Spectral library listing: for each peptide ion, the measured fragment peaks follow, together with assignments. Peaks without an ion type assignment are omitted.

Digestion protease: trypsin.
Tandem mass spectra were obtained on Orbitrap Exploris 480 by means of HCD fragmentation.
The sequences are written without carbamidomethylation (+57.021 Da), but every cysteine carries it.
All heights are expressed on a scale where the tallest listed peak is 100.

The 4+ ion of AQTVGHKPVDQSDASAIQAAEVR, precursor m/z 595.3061
101.071 41 immonium Q
102.055 50 immonium E
110.071 10 immonium H
143.081 9 int. AA
175.119 28 y1
183.076 9 b2-NH3
200.103 23 b2
242.150 19 int. IQ
274.187 29 y2
301.150 9 b3
328.180 26 y6-H2O++
403.229 16 y3
474.267 50 y4
545.304 100 y5
656.337 36 y6-NH3
673.362 94 y6
682.337 19 b13++
693.362 8 y20+++
717.854 20 b14++
752.363 61 b15-H2O++
761.369 33 b15++
786.452 8 y7
787.881 47 b16-H2O++
796.886 64 b16++
853.428 13 b17++
How sure: 0.99